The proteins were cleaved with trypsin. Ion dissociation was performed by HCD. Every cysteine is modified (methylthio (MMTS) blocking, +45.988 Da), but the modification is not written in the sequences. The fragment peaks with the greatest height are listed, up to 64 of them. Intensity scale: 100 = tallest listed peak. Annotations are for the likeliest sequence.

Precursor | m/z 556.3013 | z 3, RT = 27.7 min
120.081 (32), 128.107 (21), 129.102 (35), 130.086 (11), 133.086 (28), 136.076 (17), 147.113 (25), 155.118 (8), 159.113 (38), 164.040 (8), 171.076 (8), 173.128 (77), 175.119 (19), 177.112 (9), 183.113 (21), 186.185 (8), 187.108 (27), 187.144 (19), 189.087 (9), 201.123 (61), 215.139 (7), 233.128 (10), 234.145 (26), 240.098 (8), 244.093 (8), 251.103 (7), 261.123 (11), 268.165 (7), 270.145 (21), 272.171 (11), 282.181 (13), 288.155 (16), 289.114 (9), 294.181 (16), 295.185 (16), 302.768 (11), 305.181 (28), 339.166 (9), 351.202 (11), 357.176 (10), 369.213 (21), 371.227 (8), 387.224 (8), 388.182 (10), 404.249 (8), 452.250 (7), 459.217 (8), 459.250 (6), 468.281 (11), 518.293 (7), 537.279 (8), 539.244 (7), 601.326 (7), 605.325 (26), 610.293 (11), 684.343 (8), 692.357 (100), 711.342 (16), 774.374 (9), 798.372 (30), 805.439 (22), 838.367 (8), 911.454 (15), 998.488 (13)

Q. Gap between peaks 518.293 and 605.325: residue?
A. With a residue mass of 87.032, serine (S) matches the gap of 87.032.

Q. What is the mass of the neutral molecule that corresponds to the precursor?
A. Subtract 1.00728 from the m/z and multiply the result by 3: 1665.882 Da.

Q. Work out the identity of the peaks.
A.
y1: 147.113
y2: 234.145
y3: 305.181
y4: 404.249
y5: 518.293
y6: 605.325
y7: 692.357
y8: 805.439
b2: 201.123
b4: 387.224
y1-H2O: 129.102
y1-NH3: 130.086
y3-NH3: 288.155
b2-H2O: 183.113
b3-H2O: 282.181
b4-H2O: 369.213
b5-H2O: 468.281
a2: 173.128
int VS-CO: 159.113
int TS-H2O: 171.076
int VS: 187.108
int TI-CO: 187.144
int TS: 189.087
int TI: 215.139
int SSN: 289.114
int SSNV: 388.182

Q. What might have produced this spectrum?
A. {"VTVSVTSSTISSNVASK": "confident, 99%"}

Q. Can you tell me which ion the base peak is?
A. At m/z 692.357 the ion is y7, which denotes the last 7 residues (SSNVASK), charge 1+.

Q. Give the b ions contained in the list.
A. b2 and b4.

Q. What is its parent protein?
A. Keratin, type II cytoskeletal 2 epidermal (KRT2, P35908, Homo sapiens), residues 499 to 515.